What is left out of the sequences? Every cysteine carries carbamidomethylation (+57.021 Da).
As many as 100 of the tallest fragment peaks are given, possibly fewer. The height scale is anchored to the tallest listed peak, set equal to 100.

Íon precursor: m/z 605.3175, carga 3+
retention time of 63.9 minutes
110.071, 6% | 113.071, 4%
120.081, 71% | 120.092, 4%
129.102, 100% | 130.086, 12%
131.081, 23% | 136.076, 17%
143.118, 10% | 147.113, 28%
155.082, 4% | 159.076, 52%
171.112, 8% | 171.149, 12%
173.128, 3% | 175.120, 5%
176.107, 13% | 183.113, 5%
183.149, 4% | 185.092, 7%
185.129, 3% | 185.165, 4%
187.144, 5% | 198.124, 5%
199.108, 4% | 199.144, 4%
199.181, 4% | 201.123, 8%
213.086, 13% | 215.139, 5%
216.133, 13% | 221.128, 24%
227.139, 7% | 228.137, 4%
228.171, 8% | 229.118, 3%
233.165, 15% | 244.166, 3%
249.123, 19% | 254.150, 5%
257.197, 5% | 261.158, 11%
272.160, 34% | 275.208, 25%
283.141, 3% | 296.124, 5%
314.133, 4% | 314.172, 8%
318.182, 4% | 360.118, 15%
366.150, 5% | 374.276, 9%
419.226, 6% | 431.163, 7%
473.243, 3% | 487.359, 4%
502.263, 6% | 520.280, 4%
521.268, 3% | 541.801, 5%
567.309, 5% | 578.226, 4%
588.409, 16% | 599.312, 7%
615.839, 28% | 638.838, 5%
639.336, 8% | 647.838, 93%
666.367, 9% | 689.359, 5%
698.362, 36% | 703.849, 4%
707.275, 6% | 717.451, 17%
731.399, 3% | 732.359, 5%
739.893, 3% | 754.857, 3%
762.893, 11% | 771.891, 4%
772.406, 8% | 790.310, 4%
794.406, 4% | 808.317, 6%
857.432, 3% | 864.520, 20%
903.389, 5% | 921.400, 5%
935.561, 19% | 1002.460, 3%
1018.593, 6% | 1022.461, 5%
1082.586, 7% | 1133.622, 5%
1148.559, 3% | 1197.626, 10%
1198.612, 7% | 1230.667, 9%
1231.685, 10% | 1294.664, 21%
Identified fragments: y1 = 147.113 | y2 = 275.208 | y3 = 374.276 | y4 = 487.359 | y5 = 588.409 | y6 = 717.451 | y7 = 864.520 | y8 = 935.561 | y9 = 1082.586 | y9^2 = 541.801 | y10 = 1197.626 | y10^2 = 599.312 | y11 = 1294.664 | y11^2 = 647.838 | y12^2 = 698.362 | y13^2 = 771.891 | b2 = 159.076 | b3 = 272.160 | b4 = 419.226 | b5 = 520.280 | b7 = 732.359 | y1-H2O = 129.102 | y1-NH3 = 130.086 | y2-H2O = 257.197 | y9-CH4SO = 1018.593 | y10-CH4SO = 1133.622 | y10-CH4SO^2 = 567.309 | y11-CH4SO = 1230.667 | y11-CH4SO^2 = 615.839 | y11-H2O^2 = 638.838 | y12-CH4SO^2 = 666.367 | y12-H2O^2 = 689.359 | y13-CH4SO^2 = 739.893 | y13-H2O^2 = 762.893 | b3-H2O = 254.150 | b5-H2O = 502.263 | a2 = 131.081 | a3 = 244.166 | internal-GL-CO = 143.118 | internal-GL = 171.112 | internal-PD-CO = 185.092 | internal-TI-CO = 187.144 | internal-TP = 199.108 | internal-PD = 213.086 | internal-TI = 215.139 | internal-FT-CO = 221.128 | internal-VK = 228.171 | internal-LF-CO = 233.165 | internal-FT = 249.123 | internal-LF = 261.158 | internal-TPD-H2O = 296.124 | internal-TPD = 314.133 | internal-GLF = 318.182 | internal-M[Oxidation]AF = 366.150 | internal-PDM[Oxidation]AF = 578.226 | imm. F = 120.081 | y11-H2O^2 M+1 = 639.336
Best hit: TGLFTPDM[Oxidation]AFETIVKK
Estimated probability: 0.99
Molecular formula: C83H132N18O25S
Theoretical neutral mass: 1812.9332 Da
Backbone bonds with an ion: 14 of 15
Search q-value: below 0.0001
Order taken from the database: T1-G2

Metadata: Species in the dataset: Homo sapiens and Mus musculus. Sample conditions: strain: C57BL/6; material: cerebellum; genotype: Sacs knockout; extract: whole tissue lysate (8 M urea); method: Orbitrap Exploris 480. Protease for the digest: trypsin. Fragmented by HCD.